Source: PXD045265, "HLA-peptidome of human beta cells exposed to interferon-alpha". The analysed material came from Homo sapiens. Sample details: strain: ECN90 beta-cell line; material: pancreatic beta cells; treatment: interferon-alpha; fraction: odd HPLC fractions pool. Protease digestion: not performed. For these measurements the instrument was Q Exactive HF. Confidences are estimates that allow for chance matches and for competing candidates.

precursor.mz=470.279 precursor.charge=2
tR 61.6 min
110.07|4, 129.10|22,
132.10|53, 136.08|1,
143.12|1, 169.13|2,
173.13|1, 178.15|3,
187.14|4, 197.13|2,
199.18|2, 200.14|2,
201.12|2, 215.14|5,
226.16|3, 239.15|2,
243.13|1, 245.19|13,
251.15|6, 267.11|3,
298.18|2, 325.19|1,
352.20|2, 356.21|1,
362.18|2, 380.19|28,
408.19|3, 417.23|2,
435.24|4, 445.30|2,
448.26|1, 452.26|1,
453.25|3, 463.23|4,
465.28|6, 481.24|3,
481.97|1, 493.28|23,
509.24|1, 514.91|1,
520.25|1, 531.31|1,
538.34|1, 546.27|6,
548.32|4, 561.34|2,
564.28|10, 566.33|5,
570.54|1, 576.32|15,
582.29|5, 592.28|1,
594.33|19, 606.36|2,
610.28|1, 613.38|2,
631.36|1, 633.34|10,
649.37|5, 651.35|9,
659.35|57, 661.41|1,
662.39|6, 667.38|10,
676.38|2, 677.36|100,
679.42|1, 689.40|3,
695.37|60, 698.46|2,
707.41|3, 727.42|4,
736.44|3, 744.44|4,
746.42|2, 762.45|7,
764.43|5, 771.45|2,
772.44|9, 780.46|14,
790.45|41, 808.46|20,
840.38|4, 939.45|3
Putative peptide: IEHLTTLL
Confidence in the match: confident, 99%
Mods: none; Molecular formula: C43H74N10O13; Intensity explained: 64%; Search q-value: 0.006; Source protein: E3 ubiquitin-protein ligase HUWE1 (HUWE1, Q7Z6Z7); Location: 116-123
Identified fragments: 132.10 y_1 +L; 245.19 y_2 +L; 243.13 b_2 +IE; 380.19 b_3 +H; 493.28 b_4 +L; 594.33 b_5 +T; 695.37 b_6 +T; 808.46 b_7 +L; 679.42 y_6-H2O; 362.18 b_3-H2O; 576.32 b_5-H2O; 677.36 b_6-H2O; 790.45 b_7-H2O; 215.14 a_2; 352.20 a_3; 465.28 a_4; 566.33 a_5; 667.38 a_6; 780.46 a_7; 251.15 internal HL; 267.11 internal EH; 453.25 internal HLTT; 481.24 internal EHLT; 110.07 H immonium